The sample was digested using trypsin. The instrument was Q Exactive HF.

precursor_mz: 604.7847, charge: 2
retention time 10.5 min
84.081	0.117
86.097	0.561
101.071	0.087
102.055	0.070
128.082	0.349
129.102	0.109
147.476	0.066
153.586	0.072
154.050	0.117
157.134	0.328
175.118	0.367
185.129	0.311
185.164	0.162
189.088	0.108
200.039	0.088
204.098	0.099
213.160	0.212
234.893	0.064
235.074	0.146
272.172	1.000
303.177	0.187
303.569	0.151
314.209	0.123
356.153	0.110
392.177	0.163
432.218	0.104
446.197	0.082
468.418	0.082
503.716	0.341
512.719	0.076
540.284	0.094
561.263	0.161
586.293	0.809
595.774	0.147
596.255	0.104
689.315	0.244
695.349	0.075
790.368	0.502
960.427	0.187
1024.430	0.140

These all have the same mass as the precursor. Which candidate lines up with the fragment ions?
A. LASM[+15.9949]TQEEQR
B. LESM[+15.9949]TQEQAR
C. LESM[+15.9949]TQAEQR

Option A: LASM[+15.9949]TQEEQR. b and y ions with a match: 9 for A, 1 for B and 3 for C.

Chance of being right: 0.99
Peak assignments:
* 86.097 = immonium L/I
* 790.368 = y(6)
* 175.118 = y(1)
* 503.716 = y(8)-18^2+
* 157.134 = a(2)
* 185.129 = b(2)
* 689.315 = y(5)
* 303.177 = y(2)
* 561.263 = y(4)
* 595.774 = prec-18^2+
* 235.074 = internal-SM[+15.9949]
* 1024.430 = y(8)
* 432.218 = y(3)
* 101.071 = immonium Q
* 512.719 = y(8)^2+
* 102.055 = immonium E